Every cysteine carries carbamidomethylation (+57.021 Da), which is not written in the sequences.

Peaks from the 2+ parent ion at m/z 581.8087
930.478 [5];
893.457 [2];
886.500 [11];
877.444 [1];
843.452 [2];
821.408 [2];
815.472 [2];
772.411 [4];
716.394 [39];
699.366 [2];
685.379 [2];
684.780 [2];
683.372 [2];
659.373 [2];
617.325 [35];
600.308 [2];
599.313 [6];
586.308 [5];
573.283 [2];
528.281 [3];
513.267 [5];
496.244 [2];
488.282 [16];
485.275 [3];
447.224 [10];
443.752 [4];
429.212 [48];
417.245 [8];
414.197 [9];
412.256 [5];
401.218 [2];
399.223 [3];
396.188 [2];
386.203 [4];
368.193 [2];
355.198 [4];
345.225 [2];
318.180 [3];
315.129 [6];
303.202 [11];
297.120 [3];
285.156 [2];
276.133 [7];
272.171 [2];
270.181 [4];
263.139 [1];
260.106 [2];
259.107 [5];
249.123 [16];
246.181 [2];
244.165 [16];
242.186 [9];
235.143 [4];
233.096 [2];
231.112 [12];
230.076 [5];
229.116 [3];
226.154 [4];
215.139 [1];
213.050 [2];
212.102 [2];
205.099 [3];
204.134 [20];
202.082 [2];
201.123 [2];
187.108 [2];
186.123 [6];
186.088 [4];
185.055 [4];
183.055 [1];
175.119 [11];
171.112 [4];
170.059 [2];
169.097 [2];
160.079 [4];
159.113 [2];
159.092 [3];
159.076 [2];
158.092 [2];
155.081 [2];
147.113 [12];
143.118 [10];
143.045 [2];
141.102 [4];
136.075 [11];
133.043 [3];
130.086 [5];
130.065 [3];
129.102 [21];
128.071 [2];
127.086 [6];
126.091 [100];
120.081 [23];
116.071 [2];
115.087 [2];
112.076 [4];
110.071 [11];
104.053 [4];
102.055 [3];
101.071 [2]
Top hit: EFK[Acetyl]VEANVGK (prob. 0.99)
PTMs: acetylation on K3
Molecular formula: C52H83N13O17
Calculated mass: 1161.6030 Da
Error: -0.1 ppm
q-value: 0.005
Protein's organism: Streptomyces coelicolor
Measured neutral mass: 1161.603 Da
Annotation: y1 at 147.113 | y2 at 204.134 | y3 at 303.202 | y4 at 417.245 | y5 at 488.282 | y6 at 617.325 | y7 at 716.394 | y8 at 886.500 | y8^2 at 443.752 | b3 at 447.224 | y1-H2O at 129.102 | y1-NH3 at 130.086 | y2-H2O at 186.123 | y2-NH3 at 187.108 | y6-H2O at 599.313 | y7-NH3 at 699.366 | b2-H2O at 259.107 | b3-H2O at 429.212 | b4-H2O at 528.281 | a1 at 102.055 | a2 at 249.123 | AN-CO internal at 158.092 | AN internal at 186.088 | VE-CO internal at 201.123 | VE internal at 229.116 | K[Acetyl]V-CO internal at 242.186 | K[Acetyl]V internal at 270.181 | ANV internal at 285.156 | EAN-H2O internal at 297.120 | EAN internal at 315.129 | FK[Acetyl] internal at 318.180 | K[Acetyl]VE internal at 399.223 | VEAN internal at 414.197 | imm(F) at 120.081 | imm(K(ac)-NH3) at 126.091 | imm(K(ac)) at 143.118

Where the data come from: Sample from Streptomyces coelicolor. The sample: strain: M145; material: mycelium cells; medium: TSB with 50 mM glucose; time: log phase, 2 days. The peptides result from digestion with trypsin. The instrument was Q Exactive HF-X, and the fragmentation method was HCD.